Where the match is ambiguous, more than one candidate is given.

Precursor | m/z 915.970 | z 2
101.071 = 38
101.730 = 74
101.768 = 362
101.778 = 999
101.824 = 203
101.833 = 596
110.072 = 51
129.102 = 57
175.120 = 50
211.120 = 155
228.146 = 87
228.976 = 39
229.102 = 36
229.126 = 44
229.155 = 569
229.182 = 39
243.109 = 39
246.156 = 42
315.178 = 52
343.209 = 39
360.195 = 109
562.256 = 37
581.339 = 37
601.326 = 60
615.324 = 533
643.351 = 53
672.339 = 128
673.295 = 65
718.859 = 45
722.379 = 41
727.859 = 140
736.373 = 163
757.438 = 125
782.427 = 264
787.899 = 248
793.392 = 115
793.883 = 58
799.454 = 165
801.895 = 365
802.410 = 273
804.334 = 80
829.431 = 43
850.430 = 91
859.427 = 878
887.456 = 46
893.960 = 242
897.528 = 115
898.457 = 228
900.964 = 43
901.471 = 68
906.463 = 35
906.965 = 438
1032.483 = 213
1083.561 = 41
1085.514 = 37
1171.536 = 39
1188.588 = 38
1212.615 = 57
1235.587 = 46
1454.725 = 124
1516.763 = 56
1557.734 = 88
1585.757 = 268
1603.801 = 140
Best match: ARSGGTIRPGFEGGQMPL 99%
Formula: C78H127N25O24S
Calculated monoisotopic mass: 1829.9207 Da
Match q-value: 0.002
Protein: Large ribosomal subunit protein uL15 (rplO, B2UQM8)
Species: Akkermansia muciniphila
Measured neutral mass: 1829.925 Da
Specificity: one end was not made by the enzyme
Residues the ladder does not order: A1-R2, G4-I7, P9-E12
What each peak is: immonium Q (101.071), b2-NH3 (211.120), b2 (228.146), MP internal (229.102), y2 (229.155), GGQ internal (243.109), b3 (315.178), y3 (360.195), b12²⁺ (615.324), b7 (643.351), b14²⁺ (672.339), b15-NH3²⁺ (727.859), b15²⁺ (736.373), b8-NH3 (782.427), y16-NH3²⁺ (793.883), b8 (799.454), b16²⁺ (801.895), b17²⁺ (850.430), precursor-H2O²⁺ (906.965), y10 (1032.483), b11-NH3 (1083.561), y11 (1188.588), b12-NH3 (1212.615), b15-NH3 (1454.725), y15 (1516.763), b16-NH3 (1585.757), y16 (1603.801)

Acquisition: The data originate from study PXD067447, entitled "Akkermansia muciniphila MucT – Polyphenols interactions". The biological material was derived from Akkermansia muciniphila ATCC BAA-835. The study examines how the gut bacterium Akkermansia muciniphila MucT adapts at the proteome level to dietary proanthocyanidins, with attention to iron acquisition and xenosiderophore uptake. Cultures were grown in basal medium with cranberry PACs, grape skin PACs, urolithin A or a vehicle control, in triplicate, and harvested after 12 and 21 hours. The sample: strain: MucT (ATCC BAA-835); material: cells; medium: basal medium; treatment: vehicle control; time: 12 h. Protein digestion was performed with trypsin. The instrument was Orbitrap Exploris 480, and the fragmentation method was HCD.